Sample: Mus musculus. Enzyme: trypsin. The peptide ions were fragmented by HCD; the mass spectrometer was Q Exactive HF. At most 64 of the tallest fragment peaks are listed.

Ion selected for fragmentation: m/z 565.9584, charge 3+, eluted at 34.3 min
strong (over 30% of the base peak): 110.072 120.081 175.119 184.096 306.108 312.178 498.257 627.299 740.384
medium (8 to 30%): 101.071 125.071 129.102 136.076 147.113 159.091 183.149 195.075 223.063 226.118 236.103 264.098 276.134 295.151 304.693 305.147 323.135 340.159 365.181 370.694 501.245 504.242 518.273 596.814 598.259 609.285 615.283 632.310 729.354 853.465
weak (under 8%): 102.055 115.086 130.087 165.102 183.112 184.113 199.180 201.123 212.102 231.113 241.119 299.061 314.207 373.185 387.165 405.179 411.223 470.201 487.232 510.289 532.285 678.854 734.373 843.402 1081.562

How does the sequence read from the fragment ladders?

The precursor sits at m/z 565.9584 with charge 3+, so the neutral mass is 1694.853 Da.

y ladder, starting at 19.018 for water plus a proton, read from the C-terminus:
y1 175.119: +156.101 = R
y2 312.178: +137.059 = H
y3 498.257: +186.079 = W
y4 627.299: +129.042 = E
y5 740.384: +113.085 = L/I
y6 853.465: +113.081 = L/I
End of the y ladder to MH+: 842.40 = a stretch that the mass alone does not identify

b series from the N-terminal end, starting value H+ (1.007):
b2 212.102: +211.095 = a gap, perhaps N + P
b3 340.159: +128.057 = Q
b4 487.232: +147.073 = F
b5 615.283: +128.051 = Q
b ion 843.402: +228.119 = a gap, perhaps D + L/I, or E + V

These steps get as far as [gap 211.095]QFQ[gap 228.119]LLEWHR, leaving the gaps open. Leu and Ile weigh the same, so both are written L.

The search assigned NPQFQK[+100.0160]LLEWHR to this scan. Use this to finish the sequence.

Gap 211.095 -> NP (211.096)
Gap 228.119 -> K[+100.0160] (228.111)
The peptide's calculated mass is 1694.853 Da.

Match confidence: confident
Matched peaks: {"y1": 175.12, "y2": 312.18, "y3": 498.26, "y4": 627.30, "y5": 740.38, "y5++": 370.69, "y6": 853.47, "y9++": 678.85, "b2": 212.10, "b3": 340.16, "b4": 487.23, "b5": 615.28, "b6": 843.40, "y2-NH3": 295.15, "y3-NH3++": 241.12, "y4-H2O": 609.29, "y4-H2O++": 305.15, "y7-H2O++": 532.29, "y8-NH3++": 596.81, "y10-NH3++": 734.37, "b2-NH3": 195.08, "b3-NH3": 323.14, "b4-NH3": 470.20, "b5-NH3": 598.26, "internal-PQ": 226.12, "internal-QF": 276.13, "internal-PQF": 373.19, "internal-PQFQ": 501.25, "internal-FQK[+100.0160]": 504.24, "internal-PQFQK[+100.0160]": 729.35, "immonium Q": 101.07, "immonium E": 102.06, "immonium H": 110.07, "immonium F": 120.08, "immonium W": 159.09}